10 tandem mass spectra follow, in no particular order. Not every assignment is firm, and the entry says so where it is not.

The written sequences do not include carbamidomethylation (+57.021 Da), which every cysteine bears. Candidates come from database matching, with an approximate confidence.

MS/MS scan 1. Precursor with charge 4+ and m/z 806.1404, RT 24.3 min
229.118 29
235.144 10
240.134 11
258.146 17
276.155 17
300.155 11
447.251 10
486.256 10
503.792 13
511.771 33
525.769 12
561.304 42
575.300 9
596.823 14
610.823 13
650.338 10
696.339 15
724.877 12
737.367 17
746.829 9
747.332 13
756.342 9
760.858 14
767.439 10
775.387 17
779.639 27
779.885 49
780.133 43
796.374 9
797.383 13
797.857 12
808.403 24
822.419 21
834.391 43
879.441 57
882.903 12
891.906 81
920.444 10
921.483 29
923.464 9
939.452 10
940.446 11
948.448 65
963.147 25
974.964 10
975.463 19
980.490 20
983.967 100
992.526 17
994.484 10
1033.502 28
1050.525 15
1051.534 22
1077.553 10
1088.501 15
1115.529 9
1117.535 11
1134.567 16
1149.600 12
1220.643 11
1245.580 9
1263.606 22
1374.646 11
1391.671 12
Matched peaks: 276.155 = y2 +EK, 650.338 = y6, 737.367 = y7 +S, 808.403 = y8 +A, 229.118 = b2 +DI, 486.256 = b4 +KE, 1050.525 = b8, 525.769 = b8++, 1149.600 = b9 +V, 575.300 = b9++, 1220.643 = b10 +A, 610.823 = b10++, 724.877 = b12++ +LD, 258.146 = y2-H2O, 1033.502 = b8-NH3
Top hit: DIKEKLCYVALDFEQEMAMVASSSSLEK 0.90
Mass error: -0.5 ppm | Cleavages seen: 10 of 27

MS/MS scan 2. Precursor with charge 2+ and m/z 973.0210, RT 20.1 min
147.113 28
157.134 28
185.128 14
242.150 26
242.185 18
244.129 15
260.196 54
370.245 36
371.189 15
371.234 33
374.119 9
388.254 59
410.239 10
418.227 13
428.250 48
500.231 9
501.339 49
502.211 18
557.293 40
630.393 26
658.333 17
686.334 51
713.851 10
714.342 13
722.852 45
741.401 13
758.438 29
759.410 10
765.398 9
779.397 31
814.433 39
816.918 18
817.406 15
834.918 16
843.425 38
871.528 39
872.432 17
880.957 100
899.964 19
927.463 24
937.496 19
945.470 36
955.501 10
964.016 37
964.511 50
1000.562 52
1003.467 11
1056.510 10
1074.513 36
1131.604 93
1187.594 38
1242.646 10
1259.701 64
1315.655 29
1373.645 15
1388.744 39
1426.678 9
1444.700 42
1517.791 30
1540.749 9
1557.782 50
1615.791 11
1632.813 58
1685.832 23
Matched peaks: 147.113 = y1 +K, 260.196 = y2 +L, 388.254 = y3 +Q, 501.339 = y4 +I, 758.438 = y6 +QE, 871.528 = y7 +L, 1000.562 = y8 +E, 1131.604 = y9 +M, 1259.701 = y10 +K, 1388.744 = y11 +E, 1517.791 = y12 +E, 1632.813 = y13 +D, 816.918 = y13++, 880.957 = y14++ +K, 937.496 = y15++ +L, 185.128 = b2 +AL, 428.250 = b4 +KD, 557.293 = b5 +E, 686.334 = b6 +E, 814.433 = b7 +K, 945.470 = b8 +M, 1074.513 = b9 +E, 1187.594 = b10 +L, 1315.655 = b11 +Q, 658.333 = b11++, 1444.700 = b12 +E, 722.852 = b12++, 1557.782 = b13 +I, 779.397 = b13++, 1685.832 = b14 +Q, 843.425 = b14++, 899.964 = b15++ +L, 242.185 = y2-H2O, 370.245 = y3-H2O, 371.234 = y3-NH3, 1615.791 = y13-NH3, 410.239 = b4-H2O, 927.463 = b8-H2O, 1056.510 = b9-H2O, 1426.678 = b12-H2O, 713.851 = b12-H2O++, 714.342 = b12-NH3++, 1540.749 = b13-NH3, 834.918 = b14-NH3++, 157.134 = a2, 964.016 = p-H2O++, 964.511 = p-NH3++, 242.150 = internal-LQ, 244.129 = internal-KD, 371.189 = internal-ELQ, 374.119 = internal-DEE, 500.231 = internal-ELQE, 502.211 = internal-KDEE
Top hit: ALKDEEKMELQEIQLK 0.99
Mass error: +1.9 ppm | Cleavages seen: 15 of 15

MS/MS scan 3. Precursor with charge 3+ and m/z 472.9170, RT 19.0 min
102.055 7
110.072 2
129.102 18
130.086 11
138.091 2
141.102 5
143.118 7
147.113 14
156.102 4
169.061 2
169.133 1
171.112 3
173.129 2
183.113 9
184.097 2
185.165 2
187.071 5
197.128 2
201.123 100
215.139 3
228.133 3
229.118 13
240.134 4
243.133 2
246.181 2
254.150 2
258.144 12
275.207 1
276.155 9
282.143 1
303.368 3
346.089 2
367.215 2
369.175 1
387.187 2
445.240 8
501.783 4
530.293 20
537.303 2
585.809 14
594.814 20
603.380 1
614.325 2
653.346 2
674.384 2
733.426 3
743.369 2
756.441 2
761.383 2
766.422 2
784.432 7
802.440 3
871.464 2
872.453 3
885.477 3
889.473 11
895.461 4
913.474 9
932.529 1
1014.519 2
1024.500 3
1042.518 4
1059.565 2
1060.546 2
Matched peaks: 889.473 = y8, 445.240 = y8++, 501.783 = y9++ +L, 530.293 = y10++ +G, 913.474 = b9, 1014.519 = b10 +T, 871.464 = y8-H2O, 872.453 = y8-NH3, 895.461 = b9-H2O, 885.477 = a9
Top hit: QQTGLATVNTLDR 0.45

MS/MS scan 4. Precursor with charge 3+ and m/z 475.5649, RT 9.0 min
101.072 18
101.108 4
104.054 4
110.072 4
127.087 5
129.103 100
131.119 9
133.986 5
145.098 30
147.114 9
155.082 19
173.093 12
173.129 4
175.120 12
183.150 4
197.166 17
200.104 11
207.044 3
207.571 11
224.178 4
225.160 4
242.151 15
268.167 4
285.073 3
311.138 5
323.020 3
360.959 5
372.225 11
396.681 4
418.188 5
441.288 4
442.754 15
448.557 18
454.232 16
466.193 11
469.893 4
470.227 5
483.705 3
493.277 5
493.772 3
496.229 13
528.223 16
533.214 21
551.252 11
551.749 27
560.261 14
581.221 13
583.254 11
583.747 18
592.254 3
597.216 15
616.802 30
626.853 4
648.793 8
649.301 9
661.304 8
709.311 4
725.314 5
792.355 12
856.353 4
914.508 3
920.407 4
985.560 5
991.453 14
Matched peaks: 175.120 = y1 +R, 466.193 = y3 +CM, 581.221 = y4 +D, 709.311 = y5 +K, 856.353 = y6 +M[+15.9949], 528.223 = y8++ +AQ, 592.254 = y9++ +Q, 648.793 = y10++ +L, 441.288 = b4, 560.261 = b9++, 792.355 = y6-CH4SO, 920.407 = y7-CH4SO, 483.705 = y7-H2O++, 991.453 = y8-CH4SO, 496.229 = y8-CH4SO++, 583.254 = y9-H2O++, 583.747 = y9-NH3++, 616.802 = y10-CH4SO++, 224.178 = b2-H2O, 225.160 = b2-NH3, 551.252 = b9-H2O++, 551.749 = b9-NH3++, 101.108 = a1, 454.232 = p-CH4SO+++, 469.893 = p-NH3+++, 101.072 = Q immonium, 104.054 = M immonium, 470.227 = p-NH3+++ isotope, 649.301 = y10++ isotope
Top hit: KLQAQM[+15.9949]KDCMR 0.95
Mass error: -0.4 ppm | Cleavages seen: 10 of 10

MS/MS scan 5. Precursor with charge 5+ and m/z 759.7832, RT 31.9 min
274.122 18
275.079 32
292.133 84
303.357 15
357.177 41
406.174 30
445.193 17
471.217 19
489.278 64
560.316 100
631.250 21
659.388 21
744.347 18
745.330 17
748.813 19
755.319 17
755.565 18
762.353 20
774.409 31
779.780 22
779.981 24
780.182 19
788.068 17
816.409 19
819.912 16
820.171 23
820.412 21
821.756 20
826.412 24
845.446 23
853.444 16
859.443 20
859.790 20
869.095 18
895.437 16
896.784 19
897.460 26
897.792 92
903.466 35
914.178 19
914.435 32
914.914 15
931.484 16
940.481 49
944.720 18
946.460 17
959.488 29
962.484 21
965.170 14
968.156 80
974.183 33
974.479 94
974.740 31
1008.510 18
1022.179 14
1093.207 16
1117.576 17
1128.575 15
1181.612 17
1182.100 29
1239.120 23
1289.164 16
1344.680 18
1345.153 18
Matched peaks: 292.133 = y2 +CI, 406.174 = y3 +N, 762.353 = y6 +NEL, 445.193 = b4, 1128.575 = b10, 914.435 = b16++, 1117.576 = b20++, 1181.612 = b21++ +Q, 788.068 = b21+++, 821.756 = b22+++ +T, 859.443 = b23+++ +L, 897.792 = b24+++ +D, 940.481 = b25+++ +Q, 274.122 = y2-H2O, 744.347 = y6-H2O, 745.330 = y6-NH3, 897.460 = y15-H2O++, 357.177 = internal-LDQ, 471.217 = internal-NELN
Top hit: TIDDLEEKLAQAKEENVGLHQTLDQTLNELNCI 0.90
Mass error: +3.1 ppm | Cleavages seen: 12 of 32

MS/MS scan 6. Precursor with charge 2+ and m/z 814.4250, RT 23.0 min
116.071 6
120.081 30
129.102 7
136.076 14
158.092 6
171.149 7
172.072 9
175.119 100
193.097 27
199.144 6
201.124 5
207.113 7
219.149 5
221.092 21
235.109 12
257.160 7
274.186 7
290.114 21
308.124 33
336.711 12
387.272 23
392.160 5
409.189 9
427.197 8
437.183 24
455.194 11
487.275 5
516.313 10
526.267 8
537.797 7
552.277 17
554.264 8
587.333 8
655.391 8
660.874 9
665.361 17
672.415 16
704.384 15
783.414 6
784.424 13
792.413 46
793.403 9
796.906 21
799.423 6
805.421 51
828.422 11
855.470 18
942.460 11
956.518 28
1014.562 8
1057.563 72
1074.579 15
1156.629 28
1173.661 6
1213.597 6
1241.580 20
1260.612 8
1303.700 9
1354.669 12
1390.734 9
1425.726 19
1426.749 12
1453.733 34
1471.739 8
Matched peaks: 175.119 = y1 +R, 274.186 = y2 +V, 387.272 = y3 +I, 516.313 = y4 +E, 672.415 = y5 +R, 487.275 = y8++ +TAE, 1074.579 = y9 +T, 537.797 = y9++, 1173.661 = y10 +V, 587.333 = y10++, 660.874 = y11++ +F, 704.384 = y12++ +S, 221.092 = b2 +GY, 308.124 = b3 +S, 455.194 = b4 +F, 554.264 = b5 +V, 1241.580 = b11, 1354.669 = b12 +I, 1453.733 = b13 +V, 158.092 = y1-NH3, 257.160 = y2-NH3, 655.391 = y5-NH3, 784.424 = y6-NH3, 855.470 = y7-NH3, 956.518 = y8-NH3, 1057.563 = y9-NH3, 1156.629 = y10-NH3, 1303.700 = y11-NH3, 1390.734 = y12-NH3, 290.114 = b3-H2O, 437.183 = b4-H2O, 193.097 = a2, 427.197 = a4, 526.267 = a5, 805.421 = p-H2O++, 201.124 = internal-VT, 207.113 = internal-SF-CO, 235.109 = internal-SF, 120.081 = F immonium, 136.076 = Y immonium
Top hit: GYSFVTTAEREIVR 0.99
Mass error: -0.7 ppm | Cleavages seen: 10 of 13

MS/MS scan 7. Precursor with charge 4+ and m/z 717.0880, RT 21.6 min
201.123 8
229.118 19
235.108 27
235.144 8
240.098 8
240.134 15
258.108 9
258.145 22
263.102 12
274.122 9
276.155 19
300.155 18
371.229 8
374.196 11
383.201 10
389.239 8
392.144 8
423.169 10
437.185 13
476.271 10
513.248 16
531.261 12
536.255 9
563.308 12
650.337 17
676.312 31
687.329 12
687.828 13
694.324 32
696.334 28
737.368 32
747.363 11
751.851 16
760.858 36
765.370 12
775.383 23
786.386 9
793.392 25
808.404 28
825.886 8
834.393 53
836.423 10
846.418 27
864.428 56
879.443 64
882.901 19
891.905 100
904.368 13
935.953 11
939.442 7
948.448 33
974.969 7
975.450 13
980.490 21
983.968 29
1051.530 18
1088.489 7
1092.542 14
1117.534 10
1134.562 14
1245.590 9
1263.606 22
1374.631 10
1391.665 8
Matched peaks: 276.155 = y2 +EK, 389.239 = y3 +L, 476.271 = y4 +S, 563.308 = y5 +S, 650.337 = y6 +S, 737.368 = y7 +S, 808.404 = y8 +A, 258.145 = b2 +EK, 371.229 = b3 +L, 531.261 = b4 +C, 694.324 = b5 +Y, 793.392 = b6 +V, 864.428 = b7 +A, 1092.542 = b9 +LD, 240.134 = b2-H2O, 513.248 = b4-H2O, 676.312 = b5-H2O, 775.383 = b6-H2O, 846.418 = b7-H2O, 300.155 = internal-ALD, 392.144 = internal-DFE, 423.169 = internal-CYV, 437.185 = internal-LCY, 536.255 = internal-LCYV
Top hit: EKLCYVALDFEQEMAMVASSSSLEK 0.99
Mass error: -1.9 ppm | Cleavages seen: 14 of 24

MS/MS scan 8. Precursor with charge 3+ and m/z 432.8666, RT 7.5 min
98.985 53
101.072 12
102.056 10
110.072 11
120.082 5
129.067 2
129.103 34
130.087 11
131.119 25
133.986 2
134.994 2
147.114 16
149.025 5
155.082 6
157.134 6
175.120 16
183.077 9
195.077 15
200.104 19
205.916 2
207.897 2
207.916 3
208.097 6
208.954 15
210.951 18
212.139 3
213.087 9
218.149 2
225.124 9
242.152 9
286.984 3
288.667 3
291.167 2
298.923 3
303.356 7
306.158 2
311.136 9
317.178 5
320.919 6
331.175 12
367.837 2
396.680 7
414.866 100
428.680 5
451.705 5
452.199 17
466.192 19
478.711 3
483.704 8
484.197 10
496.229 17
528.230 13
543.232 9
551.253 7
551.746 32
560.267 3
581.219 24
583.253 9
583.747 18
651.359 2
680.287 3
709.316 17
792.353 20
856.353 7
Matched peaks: 175.120 = y1 +R, 306.158 = y2 +M, 466.192 = y3 +C, 581.219 = y4 +D, 709.316 = y5 +K, 856.353 = y6 +M[+15.9949], 428.680 = y6++, 528.230 = y8++ +AQ, 242.152 = b2 +LQ, 792.353 = y6-CH4SO, 396.680 = y6-CH4SO++, 483.704 = y7-H2O++, 484.197 = y7-NH3++, 496.229 = y8-CH4SO++, 583.253 = y9-H2O++, 583.747 = y9-NH3++, 225.124 = b2-NH3, 101.072 = Q immonium
Top hit: LQAQM[+15.9949]KDCMR 0.99
Mass error: -0.4 ppm | Cleavages seen: 7 of 9

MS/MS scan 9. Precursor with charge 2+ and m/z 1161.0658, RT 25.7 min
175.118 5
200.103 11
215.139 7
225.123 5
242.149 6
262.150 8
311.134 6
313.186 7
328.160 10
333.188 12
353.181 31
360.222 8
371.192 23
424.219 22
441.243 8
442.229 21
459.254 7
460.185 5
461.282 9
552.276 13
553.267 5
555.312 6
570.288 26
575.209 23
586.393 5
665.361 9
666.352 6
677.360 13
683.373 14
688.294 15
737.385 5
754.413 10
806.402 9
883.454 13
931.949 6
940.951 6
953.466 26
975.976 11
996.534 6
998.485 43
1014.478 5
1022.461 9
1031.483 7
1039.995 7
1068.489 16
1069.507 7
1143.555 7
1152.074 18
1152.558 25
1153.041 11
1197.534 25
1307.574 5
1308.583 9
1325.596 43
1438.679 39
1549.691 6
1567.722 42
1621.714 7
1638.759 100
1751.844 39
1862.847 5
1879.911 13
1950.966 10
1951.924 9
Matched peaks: 175.118 = y1 +R, 262.150 = y2 +S, 333.188 = y3 +A, 461.282 = y4 +K, 677.360 = y6 +SE, 806.402 = y7 +E, 953.466 = y8 +F, 1068.489 = y9 +D, 1197.534 = y10 +E, 1325.596 = y11 +Q, 1438.679 = y12 +L, 1567.722 = y13 +E, 1638.759 = y14 +A, 1751.844 = y15 +I, 1879.911 = y16 +Q, 975.976 = y17++ +A, 1039.995 = y18++ +Q, 371.192 = b3 +ELQ, 442.229 = b4 +A, 570.288 = b5 +Q, 683.373 = b6 +I, 754.413 = b7 +A, 883.454 = b8 +E, 996.534 = b9 +L, 1307.574 = y11-H2O, 1308.583 = y11-NH3, 1549.691 = y13-H2O, 1621.714 = y14-NH3, 931.949 = y16-NH3++, 1031.483 = y18-NH3++, 225.123 = b2-H2O, 353.181 = b3-H2O, 424.219 = b4-H2O, 552.276 = b5-H2O, 553.267 = b5-NH3, 665.361 = b6-H2O, 666.352 = b6-NH3, 737.385 = b7-NH3, 215.139 = a2, 1152.074 = p-H2O++, 1152.558 = p-NH3++, 200.103 = internal-QA, 242.149 = internal-LQ, 313.186 = internal-LQA, 328.160 = internal-QAQ, 441.243 = internal-LQAQ
Top hit: ELQAQIAELQEDFESEKASR 0.99
Mass error: -0.5 ppm | Cleavages seen: 17 of 19

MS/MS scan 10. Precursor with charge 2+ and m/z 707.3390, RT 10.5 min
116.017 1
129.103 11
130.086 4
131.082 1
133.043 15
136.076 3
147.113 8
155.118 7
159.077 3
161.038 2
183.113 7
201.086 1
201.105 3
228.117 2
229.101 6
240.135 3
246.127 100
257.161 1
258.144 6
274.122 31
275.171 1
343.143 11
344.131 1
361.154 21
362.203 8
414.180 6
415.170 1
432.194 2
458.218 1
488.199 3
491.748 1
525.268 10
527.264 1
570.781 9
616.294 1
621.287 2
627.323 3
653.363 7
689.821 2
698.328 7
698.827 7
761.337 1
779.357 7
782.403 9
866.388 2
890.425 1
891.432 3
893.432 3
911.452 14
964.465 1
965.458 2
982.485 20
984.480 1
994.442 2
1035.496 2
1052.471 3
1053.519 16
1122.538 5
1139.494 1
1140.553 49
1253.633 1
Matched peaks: 147.113 = y1 +K, 275.171 = y2 +Q, 362.203 = y3 +S, 525.268 = y4 +Y, 653.363 = y5 +K, 782.403 = y6 +E, 911.452 = y7 +E, 982.485 = y8 +A, 491.748 = y8++, 1053.519 = y9 +A, 527.264 = y9++, 1140.553 = y10 +S, 570.781 = y10++, 1253.633 = y11 +L, 627.323 = y11++, 274.122 = b2 +CL, 361.154 = b3 +S, 432.194 = b4 +A, 1052.471 = b9, 1139.494 = b10 +S, 129.103 = y1-H2O, 130.086 = y1-NH3, 257.161 = y2-H2O, 258.144 = y2-NH3, 893.432 = y7-H2O, 964.465 = y8-H2O, 965.458 = y8-NH3, 1122.538 = y10-H2O, 343.143 = b3-H2O, 414.180 = b4-H2O, 133.043 = a1, 246.127 = a2, 698.328 = p-H2O++, 698.827 = p-NH3++, 131.082 = internal-SA-CO, 159.077 = internal-SA, 201.086 = internal-AE, 136.076 = Y immonium
Top hit: CLSAAEEKYSQK 0.99
Mass error: +2.0 ppm | Cleavages seen: 11 of 11

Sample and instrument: Sample organism: Homo sapiens. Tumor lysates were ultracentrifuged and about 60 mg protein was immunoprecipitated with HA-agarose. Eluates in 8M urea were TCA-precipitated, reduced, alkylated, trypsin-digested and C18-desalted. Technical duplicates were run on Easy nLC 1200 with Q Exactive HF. Experimental condition: material: cell-derived xenograft tumor; extract: HA-agarose immunoprecipitate, tryptic digest. Peptides were generated by digestion with trypsin. The instrument was Q Exactive HF, and the fragmentation method was HCD.